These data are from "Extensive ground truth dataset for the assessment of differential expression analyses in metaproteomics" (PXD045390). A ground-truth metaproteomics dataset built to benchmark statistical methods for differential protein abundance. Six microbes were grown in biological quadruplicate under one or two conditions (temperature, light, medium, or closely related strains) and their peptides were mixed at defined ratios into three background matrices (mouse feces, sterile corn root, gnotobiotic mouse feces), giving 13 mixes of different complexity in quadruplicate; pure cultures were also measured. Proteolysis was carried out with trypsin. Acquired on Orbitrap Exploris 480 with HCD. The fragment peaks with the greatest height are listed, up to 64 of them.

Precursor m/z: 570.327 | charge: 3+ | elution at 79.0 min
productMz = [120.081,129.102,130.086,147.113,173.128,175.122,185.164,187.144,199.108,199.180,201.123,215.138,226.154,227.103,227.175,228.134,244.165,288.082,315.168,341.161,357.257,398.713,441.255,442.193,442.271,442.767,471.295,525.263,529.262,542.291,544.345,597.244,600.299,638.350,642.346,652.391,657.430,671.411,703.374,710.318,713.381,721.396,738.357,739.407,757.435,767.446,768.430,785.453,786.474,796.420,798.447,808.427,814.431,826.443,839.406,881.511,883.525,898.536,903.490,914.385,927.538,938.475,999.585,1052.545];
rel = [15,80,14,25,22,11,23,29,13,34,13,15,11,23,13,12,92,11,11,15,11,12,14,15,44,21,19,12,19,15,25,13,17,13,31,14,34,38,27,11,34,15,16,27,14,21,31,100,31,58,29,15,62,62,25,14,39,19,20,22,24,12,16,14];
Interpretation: LLRPGDSSPEIANIVK (prob. 0.99)
Formula: C75H129N21O24
Theoretical neutral mass: 1707.9519 Da
Neutral mass: 1707.959 Da
Matched peaks:
y1: 147.113
y5: 544.345
y6: 657.430
y7: 786.474
y8: 883.525
y8^2+: 442.271
y15^2+: 798.447
b2: 227.175
b7: 739.407
b8: 826.443
b10: 1052.545
y1-H2O: 129.102
y1-NH3: 130.086
b7-H2O: 721.396
b8-H2O: 808.427
a2: 199.180
int. PEIANI: 638.350
Probable co-eluting peptide: LKDGDIATLNTVNIPK [z=3] - y2 244.165, y4 471.295, b5 529.262, b6 642.346, y6 671.411, b7 713.381, y7 785.453, b8 814.431, y8 898.536, y9 999.585